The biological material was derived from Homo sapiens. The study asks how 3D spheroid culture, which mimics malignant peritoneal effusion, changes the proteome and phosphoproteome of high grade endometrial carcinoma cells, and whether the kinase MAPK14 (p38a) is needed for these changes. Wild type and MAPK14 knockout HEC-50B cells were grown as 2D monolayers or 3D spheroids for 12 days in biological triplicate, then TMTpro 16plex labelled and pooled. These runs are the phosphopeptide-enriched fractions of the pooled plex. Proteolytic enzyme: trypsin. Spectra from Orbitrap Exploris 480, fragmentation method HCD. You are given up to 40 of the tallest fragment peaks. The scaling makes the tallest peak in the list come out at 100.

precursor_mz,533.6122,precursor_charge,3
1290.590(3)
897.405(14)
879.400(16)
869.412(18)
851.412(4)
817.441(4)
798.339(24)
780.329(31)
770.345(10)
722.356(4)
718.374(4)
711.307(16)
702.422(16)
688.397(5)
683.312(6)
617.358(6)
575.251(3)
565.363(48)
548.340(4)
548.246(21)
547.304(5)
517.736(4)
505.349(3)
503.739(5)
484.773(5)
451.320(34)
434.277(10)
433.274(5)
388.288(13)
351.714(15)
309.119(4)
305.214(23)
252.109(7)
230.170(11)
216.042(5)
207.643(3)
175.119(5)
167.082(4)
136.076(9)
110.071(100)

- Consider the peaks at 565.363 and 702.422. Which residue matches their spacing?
  Subtraction gives 137.059, which matches the residue mass of histidine (H) (137.059).

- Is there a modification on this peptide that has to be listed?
  Yes, this peptide has a TMTpro tag on the N-terminus, phosphorylation on Y1 and a TMTpro tag on K7.

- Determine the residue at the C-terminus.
  K = lysine.

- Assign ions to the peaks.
  y1 (451.320), y2 (565.363), y3 (702.422), y3++ (351.714), b1 (548.246), b2 (711.307), b3 (798.339), b4 (897.405), b5++ (517.736), y2-NH3 (548.340), b3-H2O (780.329), b4-H2O (879.400), a2 (683.312), a3 (770.345), a4 (869.412), int. HN (252.109), imm H (110.071), imm Y (136.076), imm Y(ph) (216.042), whole tag (305.214)

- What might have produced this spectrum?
  [+304.2071]-Y[+79.9663]YSVHNK[+304.2071] (prob. 0.99)